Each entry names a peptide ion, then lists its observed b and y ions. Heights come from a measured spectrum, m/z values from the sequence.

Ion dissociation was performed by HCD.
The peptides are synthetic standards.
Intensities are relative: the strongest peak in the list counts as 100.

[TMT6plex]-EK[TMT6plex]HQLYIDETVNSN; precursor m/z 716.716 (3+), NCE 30
133.061[15%] (y1)
220.093[31%] (y2)
334.136[15%] (y3)
427.268[6%] (b3^2+)
491.298[15%] (b4^2+)
547.840[28%] (b5^2+)
629.371[43%] (b6^2+)
685.913[47%] (b7^2+)
743.427[66%] (b8^2+)
807.948[66%] (b9^2+)
858.472[100%] (b10^2+)
908.006[36%] (b11^2+)
965.028[41%] (b12^2+)

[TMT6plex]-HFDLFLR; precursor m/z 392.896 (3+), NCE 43
175.119[68%] (y1)
184.118[21%] (b1^2+)
257.652[2%] (b2^2+)
288.203[24%] (y2)
315.166[15%] (b3^2+)
367.229[100%] (b1)
435.271[26%] (y3)
514.298[5%] (b2)
548.355[19%] (y4)
629.324[19%] (b3)
663.382[7%] (y5)
810.451[1%] (y6)

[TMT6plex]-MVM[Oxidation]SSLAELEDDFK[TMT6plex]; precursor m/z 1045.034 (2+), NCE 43
361.211[100%] (b1)
376.276[37%] (y1)
460.279[47%] (b2)
523.344[68%] (y2)
607.315[4%] (b3)
638.371[23%] (y3)
694.347[3%] (b4)
753.398[11%] (y4)
781.379[3%] (b5)
882.441[6%] (y5)
894.463[1%] (b6)
965.500[1%] (b7)
995.525[5%] (y6)
1124.567[3%] (y7)
1195.604[3%] (y8)
1308.688[2%] (y9)
1395.720[2%] (y10)

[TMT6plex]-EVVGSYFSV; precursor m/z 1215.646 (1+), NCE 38
205.118[1%] (y2)
359.213[100%] (b1)
458.281[80%] (b2)
557.350[31%] (b3)
614.371[29%] (b4)
701.403[30%] (b5)
864.466[9%] (b6)
1011.535[3%] (b7)
1098.567[1%] (b8)

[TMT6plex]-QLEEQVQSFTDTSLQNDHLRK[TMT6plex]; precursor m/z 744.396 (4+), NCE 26
120.081[8%] (imm. F)
358.229[2%] (b1)
376.276[6%] (y1)
391.764[4%] (y4^2+)
471.313[9%] (b2)
480.942[2%] (y10^3+)
506.298[5%] (y6^2+)
552.967[5%] (y12^3+)
570.328[12%] (y7^2+)
600.355[27%] (b3)
601.990[6%] (y13^3+)
626.870[19%] (y8^2+)
631.001[14%] (y14^3+)
670.386[26%] (y9^2+)
673.687[16%] (y15^3+)
706.710[5%] (y16^3+)
720.910[42%] (y10^2+)
729.398[26%] (b4)
778.423[60%] (y11^2+)
782.520[4%] (y4)
828.947[100%] (y12^2+)
857.457[79%] (b5)
902.481[53%] (y13^2+)
945.997[82%] (y14^2+)
956.525[38%] (b6)
1010.026[28%] (y15^2+)
1059.561[3%] (y16^2+)
1084.584[9%] (b7)
1171.616[6%] (b8)

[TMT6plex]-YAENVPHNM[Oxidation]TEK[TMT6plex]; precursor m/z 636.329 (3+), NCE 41
376.276[17%] (y1)
393.234[11%] (b1)
464.271[13%] (b2)
502.755[3%] (y6^2+)
505.318[20%] (y2)
520.772[5%] (b7^2+)
551.282[2%] (y7^2+)
577.793[3%] (b8^2+)
593.313[33%] (b3)
606.366[17%] (y3)
707.356[100%] (b4)
753.401[2%] (y4)
806.425[43%] (b5)
867.444[4%] (y5)
1040.536[1%] (b7)

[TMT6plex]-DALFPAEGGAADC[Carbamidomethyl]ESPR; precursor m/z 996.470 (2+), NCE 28
175.119[2%] (y1)
272.172[5%] (y2)
345.197[23%] (b1)
359.204[13%] (y3)
416.234[21%] (b2)
529.318[61%] (b3)
648.277[42%] (y5)
658.780[5%] (y13^2+)
676.387[100%] (b4)
732.315[5%] (y14^2+)
763.304[3%] (y6)
773.440[2%] (b5)
834.341[2%] (y7)
844.477[5%] (b6)
962.400[3%] (y9)
973.519[15%] (b7)
1019.421[19%] (y10)
1030.541[2%] (b8)
1087.562[2%] (b9)
1148.464[5%] (y11)
1158.599[3%] (b10)
1219.501[4%] (y12)
1229.636[3%] (b11)
1316.554[85%] (y13)
1344.663[20%] (b12)
1463.622[17%] (y14)
1576.706[4%] (y15)
1633.737[3%] (b14)
1647.743[5%] (y16)
1720.769[2%] (b15)

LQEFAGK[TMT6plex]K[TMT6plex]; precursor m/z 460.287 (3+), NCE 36
242.150[21%] (b2)
367.270[6%] (y2^2+)
371.193[5%] (b3)
376.276[43%] (y1)
395.781[41%] (y3^2+)
431.300[48%] (y4^2+)
504.834[67%] (y5^2+)
569.355[100%] (y6^2+)
633.385[10%] (y7^2+)

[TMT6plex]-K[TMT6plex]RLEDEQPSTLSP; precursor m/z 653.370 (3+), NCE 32
116.071[100%] (y1)
203.103[74%] (y2)
294.218[1%] (b1^2+)
493.332[4%] (b4^2+)
550.845[26%] (b5^2+)
615.366[41%] (b6^2+)
679.396[79%] (b7^2+)
727.922[3%] (b8^2+)
771.438[33%] (b9^2+)
821.962[97%] (b10^2+)
878.504[61%] (b11^2+)
922.020[52%] (b12^2+)
1357.784[2%] (b7)

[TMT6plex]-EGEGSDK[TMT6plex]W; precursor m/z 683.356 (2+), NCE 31
359.213[26%] (b1)
416.234[6%] (b2)
545.277[27%] (b3)
562.355[80%] (y2)
581.311[27%] (b7^2+)
602.298[6%] (b4)
677.382[6%] (y3)
764.414[6%] (y4)
804.357[100%] (b6)
821.435[26%] (y5)
950.478[8%] (y6)
1007.500[36%] (y7)

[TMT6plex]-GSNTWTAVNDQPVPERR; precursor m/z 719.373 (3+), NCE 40
166.114[39%] (y2^2+)
175.119[100%] (y1)
279.161[23%] (y4^2+)
287.192[9%] (b1)
328.696[3%] (y5^2+)
331.220[24%] (y2)
374.224[12%] (b2)
377.222[17%] (y6^2+)
441.251[21%] (y7^2+)
488.267[36%] (b3)
498.765[3%] (y8^2+)
555.786[3%] (y9^2+)
557.315[33%] (y4)
589.314[96%] (b4)
605.320[4%] (y10^2+)
656.384[5%] (y5)
691.363[7%] (y12^2+)
753.437[24%] (y6)
775.394[46%] (b5)
784.402[4%] (y13^2+)
876.441[51%] (b6)
881.495[14%] (y7)
891.948[2%] (y15^2+)
947.478[55%] (b7)
991.500[6%] (b16^2+)
996.522[5%] (y8)
1046.547[16%] (b8)
1110.565[8%] (y9)
1160.590[7%] (b9)
1209.633[3%] (y10)
1275.617[19%] (b10)
1280.671[6%] (y11)
1403.675[3%] (b11)

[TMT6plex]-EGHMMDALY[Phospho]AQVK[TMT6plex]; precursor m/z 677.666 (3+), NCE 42
277.150[40%] (b3^2+)
342.670[29%] (b4^2+)
359.213[5%] (b1)
376.276[50%] (y1)
408.191[6%] (b5^2+)
416.234[14%] (b2)
465.704[100%] (b6^2+)
475.344[29%] (y2)
501.223[26%] (b7^2+)
553.293[58%] (b3)
557.765[2%] (b8^2+)
603.403[13%] (y3)
674.440[17%] (y4)
684.334[10%] (b4)
815.374[2%] (b5)
917.469[5%] (y5)
930.401[10%] (b6)
1001.438[3%] (b7)
1114.522[1%] (b8)